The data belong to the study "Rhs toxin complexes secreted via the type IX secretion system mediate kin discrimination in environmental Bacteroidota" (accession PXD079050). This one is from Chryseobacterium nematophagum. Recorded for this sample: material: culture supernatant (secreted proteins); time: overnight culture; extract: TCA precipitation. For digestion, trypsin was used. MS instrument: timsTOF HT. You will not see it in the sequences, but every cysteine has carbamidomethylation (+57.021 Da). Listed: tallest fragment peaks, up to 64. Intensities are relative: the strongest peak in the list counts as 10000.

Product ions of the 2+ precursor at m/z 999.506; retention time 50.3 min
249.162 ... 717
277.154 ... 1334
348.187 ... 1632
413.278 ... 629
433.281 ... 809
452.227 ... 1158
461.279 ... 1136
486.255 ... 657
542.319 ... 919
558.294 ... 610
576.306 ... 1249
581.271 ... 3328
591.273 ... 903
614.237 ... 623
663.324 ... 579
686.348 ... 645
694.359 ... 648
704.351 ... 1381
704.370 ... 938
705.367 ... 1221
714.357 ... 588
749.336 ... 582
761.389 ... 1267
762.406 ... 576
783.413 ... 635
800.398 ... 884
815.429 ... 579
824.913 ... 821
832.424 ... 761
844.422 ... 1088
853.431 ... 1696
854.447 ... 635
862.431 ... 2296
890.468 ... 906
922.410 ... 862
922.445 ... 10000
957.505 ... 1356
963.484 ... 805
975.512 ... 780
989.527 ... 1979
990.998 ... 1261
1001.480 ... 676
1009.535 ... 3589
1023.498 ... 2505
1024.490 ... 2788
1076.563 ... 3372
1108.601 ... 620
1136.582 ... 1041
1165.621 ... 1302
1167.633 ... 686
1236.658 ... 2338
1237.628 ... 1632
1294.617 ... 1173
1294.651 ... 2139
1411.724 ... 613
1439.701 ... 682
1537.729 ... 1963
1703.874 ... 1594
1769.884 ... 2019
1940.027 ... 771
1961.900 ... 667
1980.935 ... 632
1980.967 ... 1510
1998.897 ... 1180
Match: YLAIDQGTITPMIENYR (prob. 0.99)
Share of listed intensity explained: 53%; Cleavages seen: 12 of 16; Protein: Beta-glucosidase (D1632_13005, A0A3M7L715); Taxon: Chryseobacterium nematophagum; Order not shown by the fragments: Y1-L2, P11-M12, N15-R17
Labelled peaks: 922.445 (y7), 1076.563 (b10), 581.271 (y4), 1023.498 (y8), 862.431 (b8), 1294.651 (y11), 1537.729 (y13), 348.187 (b3), 1237.628 (y10), 1703.874 (y15-H2O), 957.505 (b9-H2O), 277.154 (b2), 761.389 (b7), 990.998 (prec-NH3^2), 576.306 (b5), 452.227 (y3), 461.279 (b4), 844.422 (b8-H2O), 1136.582 (y9), 704.370 (b6), 433.281 (a4), 975.512 (b9), 249.162 (a2), 694.359 (y5), 686.348 (b6-H2O), 558.294 (b5-H2O)
Likely interfering peptide: LLVSEGYAGVGVYNLSTGAK (2+, m/z 999.53): 413.278 (b4), 542.319 (b5), 762.406 (b7), 890.468 (b9), 989.527 (b10), 1009.535 (y10), 1108.601 (y11), 1165.621 (y12), 1236.658 (y13)